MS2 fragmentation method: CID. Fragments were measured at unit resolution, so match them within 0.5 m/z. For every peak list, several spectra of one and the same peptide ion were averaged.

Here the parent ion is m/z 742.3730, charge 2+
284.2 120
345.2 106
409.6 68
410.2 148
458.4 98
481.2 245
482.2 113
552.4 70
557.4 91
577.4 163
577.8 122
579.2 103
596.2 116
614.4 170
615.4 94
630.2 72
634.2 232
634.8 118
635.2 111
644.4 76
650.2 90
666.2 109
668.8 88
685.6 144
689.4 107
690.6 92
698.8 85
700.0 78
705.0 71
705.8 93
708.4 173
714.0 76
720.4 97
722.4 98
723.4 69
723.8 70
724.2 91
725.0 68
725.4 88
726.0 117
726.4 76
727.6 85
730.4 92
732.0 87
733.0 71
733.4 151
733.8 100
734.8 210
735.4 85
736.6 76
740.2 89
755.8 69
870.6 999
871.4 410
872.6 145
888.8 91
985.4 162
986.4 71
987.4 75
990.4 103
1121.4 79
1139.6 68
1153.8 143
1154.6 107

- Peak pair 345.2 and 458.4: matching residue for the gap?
  The match is leucine or isoleucine (L/I): gap 113.2, residue mass 113.1.

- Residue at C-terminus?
  Arginine, symbol R.

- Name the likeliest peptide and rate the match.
  ESNPADPESVIVAR
Confidence: 99%

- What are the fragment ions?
  870.6  y8
871.4  y8 M+1
481.2  b5-18
614.4  b6
577.4  y11^2
733.4  prec-18^2
410.2  b4-18
1153.8  y11
596.2  b6-18
345.2  y3
458.4  y4
557.4  y5
1121.4  b11-18
644.4  y6
1139.6  b11

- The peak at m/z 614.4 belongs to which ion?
  m/z 614.4 is identified as b6, representing the first 6 residues (ESNPAD), charge 1+.

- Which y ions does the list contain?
  y3, y4, y5, y6, y8 and y11.

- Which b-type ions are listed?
  b6 and b11.